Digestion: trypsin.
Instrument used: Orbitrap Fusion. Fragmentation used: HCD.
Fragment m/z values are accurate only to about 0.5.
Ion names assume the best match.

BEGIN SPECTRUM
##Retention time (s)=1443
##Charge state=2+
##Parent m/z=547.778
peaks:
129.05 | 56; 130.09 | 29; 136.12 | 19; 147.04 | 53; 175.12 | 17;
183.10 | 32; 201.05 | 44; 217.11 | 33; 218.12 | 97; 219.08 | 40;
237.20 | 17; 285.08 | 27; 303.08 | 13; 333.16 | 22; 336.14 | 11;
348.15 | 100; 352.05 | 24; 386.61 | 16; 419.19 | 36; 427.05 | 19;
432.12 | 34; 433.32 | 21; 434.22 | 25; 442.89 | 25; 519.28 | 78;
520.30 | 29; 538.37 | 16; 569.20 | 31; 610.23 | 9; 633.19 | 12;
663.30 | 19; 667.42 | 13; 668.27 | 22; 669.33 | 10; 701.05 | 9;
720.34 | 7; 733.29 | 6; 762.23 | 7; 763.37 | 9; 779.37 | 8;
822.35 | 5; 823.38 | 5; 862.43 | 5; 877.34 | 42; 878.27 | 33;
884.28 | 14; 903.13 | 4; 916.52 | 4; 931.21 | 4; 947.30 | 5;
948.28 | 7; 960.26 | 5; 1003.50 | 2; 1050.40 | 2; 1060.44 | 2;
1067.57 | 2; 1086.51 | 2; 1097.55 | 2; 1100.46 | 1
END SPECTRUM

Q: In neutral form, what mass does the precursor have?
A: Computed: 1093.541 Da. Method: (m/z − 1.00728) × 2.

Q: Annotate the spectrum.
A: 218.12 (y2) | 129.05 (y1-H2O) | 147.04 (y1) | 201.05 (y2-NH3) | 877.34 (b8) | 432.12 (y4) | 183.10 (a2) | 569.20 (y5) | 285.08 (y5++) | 442.89 (y8++) | 333.16 (y3) | 668.27 (y6) | 427.05 (b4) | 663.30 (b6) | 884.28 (y8) | 669.33 (y6 13C) | 779.37 (y7-H2O) | 762.23 (b7) | 948.28 (b9) | 931.21 (b9-NH3)

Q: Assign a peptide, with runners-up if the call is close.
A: [Gln->pyro-Glu]-QVSEVHVDAK, 99%

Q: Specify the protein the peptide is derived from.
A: DJ-1/PfpI domain-containing protein (XELAEV_18038698mg, A0A974C6H4), residues 182 to 191.

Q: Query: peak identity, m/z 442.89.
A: m/z 442.89 corresponds to y8++, i.e. the last 8 residues (SEVHVDAK), charge 2+.